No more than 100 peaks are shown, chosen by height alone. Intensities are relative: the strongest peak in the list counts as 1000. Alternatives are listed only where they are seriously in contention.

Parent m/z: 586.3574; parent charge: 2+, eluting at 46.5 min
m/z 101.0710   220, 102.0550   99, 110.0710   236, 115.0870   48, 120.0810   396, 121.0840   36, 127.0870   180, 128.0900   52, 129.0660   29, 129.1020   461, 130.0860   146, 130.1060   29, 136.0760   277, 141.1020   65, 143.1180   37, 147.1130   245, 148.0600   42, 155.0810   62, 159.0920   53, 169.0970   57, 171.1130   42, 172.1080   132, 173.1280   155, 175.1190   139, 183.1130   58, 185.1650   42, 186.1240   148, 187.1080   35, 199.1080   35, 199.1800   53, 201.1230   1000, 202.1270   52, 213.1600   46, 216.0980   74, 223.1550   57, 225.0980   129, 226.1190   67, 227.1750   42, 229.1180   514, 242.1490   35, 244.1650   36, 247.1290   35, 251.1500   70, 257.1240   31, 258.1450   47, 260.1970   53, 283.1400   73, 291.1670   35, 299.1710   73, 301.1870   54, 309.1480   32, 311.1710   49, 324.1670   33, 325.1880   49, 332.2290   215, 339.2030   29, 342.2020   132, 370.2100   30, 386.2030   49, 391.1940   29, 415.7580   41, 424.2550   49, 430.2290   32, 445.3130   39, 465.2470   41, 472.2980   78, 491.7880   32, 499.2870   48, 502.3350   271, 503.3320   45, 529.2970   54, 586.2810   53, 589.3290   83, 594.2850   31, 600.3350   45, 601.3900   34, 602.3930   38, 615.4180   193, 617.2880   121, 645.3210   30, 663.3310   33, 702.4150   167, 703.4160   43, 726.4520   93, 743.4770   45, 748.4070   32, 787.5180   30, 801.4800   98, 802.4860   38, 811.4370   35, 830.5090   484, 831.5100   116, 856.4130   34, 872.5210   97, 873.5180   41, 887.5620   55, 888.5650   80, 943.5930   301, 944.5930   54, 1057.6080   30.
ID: DILSQLGIK(cam)K
How sure: strong, 90%
Elemental formula: C52H94N14O16
Calculated monoisotopic mass: 1170.6972 Da
Mass error: +2.6 ppm
Assigned peaks: {"147.11": "y1", "332.23": "y2", "445.31": "y3", "502.34": "y4", "615.42": "y5", "743.48": "y6", "830.51": "y7", "415.76": "y7(2+)", "943.59": "y8", "472.30": "y8(2+)", "229.12": "b2", "342.20": "b3", "129.10": "y1-18", "130.09": "y1-17", "726.45": "y6-17", "201.12": "a2", "299.17": "internal QLG", "386.20": "internal SQLG", "101.07": "immonium Q", "130.11": "y1-18 iso1", "202.13": "a2 iso1", "831.51": "y7 iso1", "944.59": "y8 iso1"}

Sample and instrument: For digestion, trypsin was used. Analysis was carried out on Q Exactive HF-X.